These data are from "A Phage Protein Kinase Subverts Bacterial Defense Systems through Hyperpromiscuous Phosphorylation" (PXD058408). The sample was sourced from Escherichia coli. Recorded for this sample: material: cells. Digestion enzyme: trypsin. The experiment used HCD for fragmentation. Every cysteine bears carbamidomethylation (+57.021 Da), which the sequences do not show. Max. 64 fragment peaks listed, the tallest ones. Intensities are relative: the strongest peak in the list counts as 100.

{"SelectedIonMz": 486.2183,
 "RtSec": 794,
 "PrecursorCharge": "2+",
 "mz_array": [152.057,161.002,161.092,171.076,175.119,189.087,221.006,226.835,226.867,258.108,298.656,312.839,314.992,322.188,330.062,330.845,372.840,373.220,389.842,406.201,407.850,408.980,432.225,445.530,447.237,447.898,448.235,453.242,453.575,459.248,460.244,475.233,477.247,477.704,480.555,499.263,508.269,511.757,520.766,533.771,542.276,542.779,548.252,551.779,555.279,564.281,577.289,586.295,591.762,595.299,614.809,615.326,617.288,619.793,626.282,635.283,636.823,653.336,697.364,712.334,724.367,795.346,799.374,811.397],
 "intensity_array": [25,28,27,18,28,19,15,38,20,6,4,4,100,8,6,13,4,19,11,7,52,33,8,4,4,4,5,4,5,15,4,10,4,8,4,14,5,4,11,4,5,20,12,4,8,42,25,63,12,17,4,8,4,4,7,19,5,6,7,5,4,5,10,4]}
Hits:
* CSQHHFR, probability 0.90
Mods: only the fixed ones
Elemental formula: C40H58N16O11S
Mass error: +3.0 ppm
Bonds covered: 6 of 6
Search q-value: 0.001
Species: Escherichia coli
Residues whose order the peaks leave open: none
Peak assignments: y1 (175.119), y4^2 (298.656), y2 (322.188), y6^2 (406.201), y3 (459.248), precursor-17^2 (477.704), y5 (724.367), y6 (811.397)